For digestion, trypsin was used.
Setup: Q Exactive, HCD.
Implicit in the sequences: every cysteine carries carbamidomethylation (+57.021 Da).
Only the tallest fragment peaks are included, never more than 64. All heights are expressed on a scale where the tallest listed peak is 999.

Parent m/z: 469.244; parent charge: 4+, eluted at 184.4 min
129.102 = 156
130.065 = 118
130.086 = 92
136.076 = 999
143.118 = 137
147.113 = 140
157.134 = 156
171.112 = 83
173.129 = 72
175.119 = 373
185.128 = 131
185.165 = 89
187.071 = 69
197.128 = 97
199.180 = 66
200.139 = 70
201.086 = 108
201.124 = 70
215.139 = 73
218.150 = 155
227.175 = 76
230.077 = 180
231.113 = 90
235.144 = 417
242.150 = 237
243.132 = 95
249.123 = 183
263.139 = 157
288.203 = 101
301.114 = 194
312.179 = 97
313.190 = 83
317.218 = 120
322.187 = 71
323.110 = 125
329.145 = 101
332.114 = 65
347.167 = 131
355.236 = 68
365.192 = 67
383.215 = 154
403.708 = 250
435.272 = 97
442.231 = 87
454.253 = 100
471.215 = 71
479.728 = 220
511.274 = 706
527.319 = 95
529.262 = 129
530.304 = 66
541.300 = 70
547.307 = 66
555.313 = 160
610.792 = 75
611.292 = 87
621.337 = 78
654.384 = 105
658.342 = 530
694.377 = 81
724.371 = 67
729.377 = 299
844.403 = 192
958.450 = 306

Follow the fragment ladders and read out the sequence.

The neutral mass of the precursor (m/z 469.244, 4+) is 1872.947 Da.

With water plus a proton (19.018) as the starting point, the y ladder from the C-terminus reads:
y1 175.119: +156.101 = R
y2 312.179: +137.060 = H
y3 383.215: +71.036 = A
y4 454.253: +71.038 = A
y5 511.274: +57.021 = G
y6 658.342: +147.068 = F
y7 729.377: +71.035 = A
y8 844.403: +115.026 = D
y9 958.450: +114.047 = N
From the final y ion to the whole peptide (MH+): 915.50 = an unresolved gap

b-ion ladder, read starting at the N-terminus, from a single proton (1.007):
b2 185.128: +184.121 = possibly A + L/I
b3 242.150: +57.022 = G
b4 355.236: +113.086 = L/I
b6 555.313: +200.077 = possibly A + E
b7 654.384: +99.071 = V

Given the precursor mass, the b ion at 654.384 and the y ion at 958.450 break bonds that are 262.13 apart: possibly V + Y

Result: [gap 184.121]GL[gap 200.077]V[gap 262.13]NDAFGAAHR, incomplete where a mass is shown. Each L may be isoleucine.

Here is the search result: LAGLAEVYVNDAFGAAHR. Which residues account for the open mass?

Gap 184.121 -> LA (184.121)
Gap 200.077 -> AE (200.080)
Gap 262.13 -> YV (262.132)
The whole peptide comes to 1872.948 Da, against 1872.947 measured.

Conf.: very strong
Peak assignments: 136.076 (imm(Y)), 143.118 (internal GL-CO), 157.134 (a2), 171.112 (internal GL), 175.119 (y1), 185.128 (b2), 187.071 (internal DA), 201.086 (internal AE), 230.077 (internal ND), 235.144 (internal VY-CO), 242.150 (b3), 263.139 (internal VY), 301.114 (internal NDA), 312.179 (y2), 313.190 (internal AGLA), 329.145 (internal VND), 355.236 (b4), 365.192 (y7++), 383.215 (y3), 454.253 (y4), 471.215 (y9-NH3++), 479.728 (y9++), 511.274 (y5), 527.319 (a6), 529.262 (y10++), 555.313 (b6), 610.792 (y11++), 611.292 (y11++ isotope), 654.384 (b7), 658.342 (y6), 729.377 (y7), 844.403 (y8), 958.450 (y9)